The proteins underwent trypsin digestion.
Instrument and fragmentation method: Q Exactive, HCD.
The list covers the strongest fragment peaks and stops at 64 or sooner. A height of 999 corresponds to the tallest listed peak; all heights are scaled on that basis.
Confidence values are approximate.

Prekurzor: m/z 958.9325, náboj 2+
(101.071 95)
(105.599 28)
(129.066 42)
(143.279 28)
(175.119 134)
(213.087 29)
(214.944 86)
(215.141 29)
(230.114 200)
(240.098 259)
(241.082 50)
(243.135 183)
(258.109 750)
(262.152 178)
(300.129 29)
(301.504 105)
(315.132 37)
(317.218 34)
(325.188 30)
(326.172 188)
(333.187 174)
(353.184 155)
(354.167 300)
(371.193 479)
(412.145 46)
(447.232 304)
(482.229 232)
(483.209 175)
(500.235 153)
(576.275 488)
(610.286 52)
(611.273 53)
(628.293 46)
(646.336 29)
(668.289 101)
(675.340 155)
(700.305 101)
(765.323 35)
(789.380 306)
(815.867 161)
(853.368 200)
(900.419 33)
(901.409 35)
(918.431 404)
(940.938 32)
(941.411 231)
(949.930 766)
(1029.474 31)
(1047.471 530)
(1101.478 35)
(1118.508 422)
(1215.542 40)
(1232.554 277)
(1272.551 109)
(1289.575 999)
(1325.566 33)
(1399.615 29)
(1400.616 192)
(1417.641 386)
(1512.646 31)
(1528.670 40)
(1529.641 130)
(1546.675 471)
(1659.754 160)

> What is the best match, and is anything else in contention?
QEIEQGNAEENVENASR
Certainty: 0.99
Could also be: none

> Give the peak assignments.
1289.575: y12
949.930: prec-H2O^2+
258.109: b2
1047.471: y9
576.275: y5
371.193: b3
1546.675: y14
1118.508: y10
918.431: y8
1417.641: y13
789.380: y7
447.232: y4
354.167: b3-NH3
1232.554: y11
240.098: b2-H2O
482.229: b4-H2O
230.114: a2
853.368: b8-NH3
1400.616: y13-NH3
243.135: EI internal
262.152: y2
483.209: b4-NH3
333.187: y3
1659.754: y15
675.340: y6
353.184: b3-H2O
500.235: b4
175.119: y1
1529.641: y14-NH3
1272.551: y12-NH3
668.289: b6-NH3
700.305: y13-H2O^2+
101.071: a1
611.273: b5-NH3
610.286: b5-H2O
241.082: b2-NH3
628.293: b5
1528.670: y14-H2O
315.132: EQG internal
765.323: y14-NH3^2+
1101.478: y10-NH3
901.409: y8-NH3
900.419: y8-H2O
1029.474: y9-H2O
215.141: EI-CO internal
300.129: QGN internal
1399.615: y13-H2O

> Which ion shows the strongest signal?
m/z: 1289.575 | Ion: y12 | Description: the last 12 residues (GNAEENVENASR), charge 1+

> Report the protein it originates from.
Zinc finger protein 407 (ZNF407, A0A8V0XA53, Gallus gallus), residues 976 to 992.

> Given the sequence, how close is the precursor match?
The mass error is -0.2 ppm, as the calculated m/z is 958.9327.